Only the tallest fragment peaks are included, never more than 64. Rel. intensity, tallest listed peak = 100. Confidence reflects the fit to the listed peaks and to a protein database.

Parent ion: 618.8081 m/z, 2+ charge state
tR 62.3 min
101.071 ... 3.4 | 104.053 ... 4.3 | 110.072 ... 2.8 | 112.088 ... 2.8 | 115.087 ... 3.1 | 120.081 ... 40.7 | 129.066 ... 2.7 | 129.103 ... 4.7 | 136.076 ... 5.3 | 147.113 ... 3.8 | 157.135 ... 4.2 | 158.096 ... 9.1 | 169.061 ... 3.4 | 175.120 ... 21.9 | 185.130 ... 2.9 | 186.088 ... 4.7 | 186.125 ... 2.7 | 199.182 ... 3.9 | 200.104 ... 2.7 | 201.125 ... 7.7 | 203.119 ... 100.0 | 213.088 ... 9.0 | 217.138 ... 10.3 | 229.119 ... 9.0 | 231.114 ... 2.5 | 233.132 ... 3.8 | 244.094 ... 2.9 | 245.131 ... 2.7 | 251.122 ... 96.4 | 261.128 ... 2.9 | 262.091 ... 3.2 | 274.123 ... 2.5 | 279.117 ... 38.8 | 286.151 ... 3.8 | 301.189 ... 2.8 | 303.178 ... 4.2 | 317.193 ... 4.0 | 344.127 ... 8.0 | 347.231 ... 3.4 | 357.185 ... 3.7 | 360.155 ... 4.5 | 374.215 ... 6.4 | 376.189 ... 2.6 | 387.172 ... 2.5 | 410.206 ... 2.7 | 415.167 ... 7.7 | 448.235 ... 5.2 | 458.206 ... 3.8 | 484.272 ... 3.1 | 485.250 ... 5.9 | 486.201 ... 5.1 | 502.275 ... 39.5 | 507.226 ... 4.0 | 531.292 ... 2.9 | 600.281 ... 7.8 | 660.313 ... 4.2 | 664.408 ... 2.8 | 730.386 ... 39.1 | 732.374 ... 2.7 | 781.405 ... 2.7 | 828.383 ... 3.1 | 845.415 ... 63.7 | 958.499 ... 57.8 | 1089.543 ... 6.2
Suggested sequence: FMIDIDQAQR
Est. probability: 99%
Monoisotopic mass: 1235.5969 Da; Mass error: +3.9 ppm; Precursor neutral mass: 1235.602 Da; Residues the ladder does not order: I5-D6
Fragment annotation:
251.12 a2
845.42 y7
958.50 y8
120.08 imm. F
502.28 y4
730.39 y6
279.12 b2
175.12 y1
217.14 internal-MI-CO
229.12 internal-ID
600.28 y5-NH3
201.13 internal-ID-CO
374.22 y3
1089.54 y9
485.25 y4-NH3
104.05 imm. M
303.18 y2
507.23 b4
286.15 y2-NH3
357.19 y3-NH3
101.07 imm. Q
828.38 y7-NH3
244.09 internal-DQ
112.09 imm. R-NH3
245.13 internal-MI
200.10 internal-QA

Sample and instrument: Digest: trypsin. Instrument and fragmentation method: Q Exactive HF, HCD.